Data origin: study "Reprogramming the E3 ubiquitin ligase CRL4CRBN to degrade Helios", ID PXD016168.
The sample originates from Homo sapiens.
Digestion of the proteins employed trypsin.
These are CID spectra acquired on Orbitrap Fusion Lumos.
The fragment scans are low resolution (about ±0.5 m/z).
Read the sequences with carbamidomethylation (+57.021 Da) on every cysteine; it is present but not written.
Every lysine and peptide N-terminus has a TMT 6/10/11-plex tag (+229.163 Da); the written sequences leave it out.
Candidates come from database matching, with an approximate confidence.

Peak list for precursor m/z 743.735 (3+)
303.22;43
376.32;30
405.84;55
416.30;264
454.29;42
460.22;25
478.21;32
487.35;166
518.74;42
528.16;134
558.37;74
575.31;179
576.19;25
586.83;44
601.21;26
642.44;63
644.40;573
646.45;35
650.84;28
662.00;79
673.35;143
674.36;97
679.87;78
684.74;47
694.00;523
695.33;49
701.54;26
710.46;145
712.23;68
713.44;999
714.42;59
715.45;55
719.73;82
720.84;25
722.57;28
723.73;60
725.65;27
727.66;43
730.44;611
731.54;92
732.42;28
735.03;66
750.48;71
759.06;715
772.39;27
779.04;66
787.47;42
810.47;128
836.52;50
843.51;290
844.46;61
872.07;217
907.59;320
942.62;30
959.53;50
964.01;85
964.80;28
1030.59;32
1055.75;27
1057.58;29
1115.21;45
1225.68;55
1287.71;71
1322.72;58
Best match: WPEAPPPPADVLGDAALQR
Conf.: secure
Close rivals: n/a
Calculated monoisotopic mass: 2228.1793 Da | Bonds covered: 13 of 18 | From protein: Programmed cell death protein 7 (PDCD7, Q8N8D1) | Protein positions: 122-140 | Species: Homo sapiens
Ion assignments: 303.22: y2; 416.30: y3 or b1; 487.35: y4; 558.37: y5; 586.83: b9++; 642.44: b3; 644.40: b10++; 662.00: y13++; 673.35: y6; 694.00: b11++; 710.46: y14++; 713.44: b4; 714.42: b4 M+1; 730.44: y7; 731.54: y7 M+1; 759.06: y15++; 779.04: b13++; 810.47: b5; 836.52: b14++; 843.51: y8; 844.46: y8 M+1; 872.07: b15++; 942.62: y9; 964.01: b17++; 1057.58: y10; 1225.68: y12; 1287.71: b10; 1322.72: y13